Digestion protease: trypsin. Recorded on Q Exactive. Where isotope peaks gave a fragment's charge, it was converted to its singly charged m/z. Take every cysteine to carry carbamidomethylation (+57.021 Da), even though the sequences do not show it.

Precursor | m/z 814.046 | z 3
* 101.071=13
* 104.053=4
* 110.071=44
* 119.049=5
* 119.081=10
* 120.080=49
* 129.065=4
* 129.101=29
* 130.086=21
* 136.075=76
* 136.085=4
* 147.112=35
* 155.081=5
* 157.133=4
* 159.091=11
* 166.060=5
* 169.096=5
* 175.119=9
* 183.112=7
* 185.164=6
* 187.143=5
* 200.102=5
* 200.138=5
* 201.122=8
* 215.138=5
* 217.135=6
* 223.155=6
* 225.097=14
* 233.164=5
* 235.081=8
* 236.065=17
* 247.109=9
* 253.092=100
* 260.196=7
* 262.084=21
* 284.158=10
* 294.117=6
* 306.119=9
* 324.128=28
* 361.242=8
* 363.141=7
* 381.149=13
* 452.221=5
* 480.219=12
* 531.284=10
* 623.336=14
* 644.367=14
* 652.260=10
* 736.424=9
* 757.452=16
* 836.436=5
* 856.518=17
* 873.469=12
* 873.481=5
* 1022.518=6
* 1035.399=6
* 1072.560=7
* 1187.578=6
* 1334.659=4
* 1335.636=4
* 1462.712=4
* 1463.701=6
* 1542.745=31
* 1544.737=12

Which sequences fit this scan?
DHAGVGDYYGAFDAQHIFDTLK
How sure: 99%

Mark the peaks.
- y_1 +K, 147.112
- y_2 +L, 260.196
- y_3 +T, 361.242
- y_5 +FD, 623.336
- y_6 +I, 736.424
- y_7 +H, 873.481
- y_9 +AQ, 1072.560
- y_10 +D, 1187.578
- y_11 +F, 1334.659
- y_13 +GA, 1462.712
- b_2 +DH, 253.092
- b_3 +A, 324.128
- b_4 +G, 381.149
- b_5 +V, 480.219
- b_7 +GD, 652.260
- b_10 +YYG, 1035.399
- y_1-H2O, 129.101
- y_1-NH3, 130.086
- b_2-H2O, 235.081
- b_3-H2O, 306.119
- b_4-H2O, 363.141
- a_2, 225.097
- a_5, 452.221
- internal AG, 129.065
- internal TL-CO, 187.143
- internal AQ, 200.102
- internal TL, 215.138
- imm. Q, 101.071
- imm. H, 110.071
- imm. F, 120.080
- imm. Y, 136.075